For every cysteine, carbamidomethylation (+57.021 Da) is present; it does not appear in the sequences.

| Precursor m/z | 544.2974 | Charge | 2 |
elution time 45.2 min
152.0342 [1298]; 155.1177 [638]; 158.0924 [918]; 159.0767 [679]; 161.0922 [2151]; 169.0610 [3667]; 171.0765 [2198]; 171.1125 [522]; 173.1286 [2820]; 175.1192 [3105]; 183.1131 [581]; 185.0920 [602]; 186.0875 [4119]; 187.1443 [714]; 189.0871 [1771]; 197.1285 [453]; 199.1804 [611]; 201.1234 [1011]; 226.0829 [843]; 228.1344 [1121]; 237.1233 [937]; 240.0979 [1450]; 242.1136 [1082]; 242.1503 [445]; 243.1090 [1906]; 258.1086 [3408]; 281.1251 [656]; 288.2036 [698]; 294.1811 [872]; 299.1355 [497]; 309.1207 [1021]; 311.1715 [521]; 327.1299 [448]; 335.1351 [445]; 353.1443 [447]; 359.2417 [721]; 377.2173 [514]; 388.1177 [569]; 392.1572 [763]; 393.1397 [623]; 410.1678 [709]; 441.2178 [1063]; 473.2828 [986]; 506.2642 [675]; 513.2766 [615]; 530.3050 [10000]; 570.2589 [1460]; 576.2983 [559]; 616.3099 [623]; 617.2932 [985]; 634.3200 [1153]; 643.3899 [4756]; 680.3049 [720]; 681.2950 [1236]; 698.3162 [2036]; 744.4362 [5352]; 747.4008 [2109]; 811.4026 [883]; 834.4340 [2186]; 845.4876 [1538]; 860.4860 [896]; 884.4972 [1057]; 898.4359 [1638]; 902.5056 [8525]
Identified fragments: {"158.0924": "a2", "159.0767": "GT internal", "169.0610": "b2-NH3", "171.1125": "LG internal", "175.1192": "y1", "186.0875": "b2", "226.0829": "b3-NH3", "243.1090": "b3", "288.2036": "y2", "327.1299": "b4-NH3", "359.2417": "y3", "473.2828": "y4", "513.2766": "y5-NH3", "530.3050": "y5", "643.3899": "y6", "744.4362": "y7", "845.4876": "y8", "884.4972": "y9-H2O", "902.5056": "y9"}
Best match: GQGTTLGNALR 0.99
Modifications: none
Molecular formula: C44H78N16O16
Mass error: +1.9 ppm
Cleavages seen: 9 of 10
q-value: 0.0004
Precursor neutral mass: 1086.580 Da

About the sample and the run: Proteins were subjected to digestion with trypsin. The instrument used was Q Exactive.